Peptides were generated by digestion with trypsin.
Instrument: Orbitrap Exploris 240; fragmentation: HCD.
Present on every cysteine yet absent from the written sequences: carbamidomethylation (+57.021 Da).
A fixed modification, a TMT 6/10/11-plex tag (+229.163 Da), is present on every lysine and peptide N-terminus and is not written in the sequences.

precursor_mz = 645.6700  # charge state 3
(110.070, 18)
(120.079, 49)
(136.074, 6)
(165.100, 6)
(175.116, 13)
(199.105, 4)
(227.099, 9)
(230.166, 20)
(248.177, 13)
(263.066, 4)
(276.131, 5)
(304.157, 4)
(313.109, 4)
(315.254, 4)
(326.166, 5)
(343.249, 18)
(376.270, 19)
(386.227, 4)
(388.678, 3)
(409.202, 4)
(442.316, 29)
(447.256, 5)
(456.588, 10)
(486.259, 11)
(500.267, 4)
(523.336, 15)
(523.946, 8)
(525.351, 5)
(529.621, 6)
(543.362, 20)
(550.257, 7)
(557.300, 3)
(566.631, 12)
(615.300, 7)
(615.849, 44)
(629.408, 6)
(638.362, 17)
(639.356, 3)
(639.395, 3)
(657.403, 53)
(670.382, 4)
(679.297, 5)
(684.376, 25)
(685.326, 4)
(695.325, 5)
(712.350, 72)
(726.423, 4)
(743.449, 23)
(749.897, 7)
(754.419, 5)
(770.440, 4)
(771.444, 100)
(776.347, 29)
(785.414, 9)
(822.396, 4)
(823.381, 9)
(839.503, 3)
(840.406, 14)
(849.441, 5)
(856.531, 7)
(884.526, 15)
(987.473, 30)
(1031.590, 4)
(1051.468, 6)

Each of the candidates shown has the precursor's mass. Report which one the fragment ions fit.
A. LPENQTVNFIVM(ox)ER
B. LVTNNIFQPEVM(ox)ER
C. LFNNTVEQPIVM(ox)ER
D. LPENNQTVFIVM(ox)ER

B

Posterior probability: 99%
Peak identities: 120.079 (F immonium) | 175.116 (y1) | 199.105 (internal-PE-CO) | 227.099 (internal-PE) | 230.166 (whole tag) | 276.131 (internal-FQ) | 304.157 (y2) | 315.254 (a1) | 326.166 (internal-PEV) | 343.249 (b1) | 388.678 (y6 2+) | 442.316 (b2) | 486.259 (y4-CH4SO) | 525.351 (b3-H2O) | 543.362 (b3) | 550.257 (y4) | 615.300 (y5-CH4SO) | 629.408 (a4) | 639.395 (b4-H2O) | 657.403 (b4) | 679.297 (y5) | 712.350 (y6-CH4SO) | 743.449 (a5) | 754.419 (b5-NH3) | 771.444 (b5) | 776.347 (y6) | 840.406 (y7-CH4SO) | 856.531 (a6) | 884.526 (b6) | 987.473 (y8-CH4SO) | 1031.590 (b7) | 1051.468 (y8)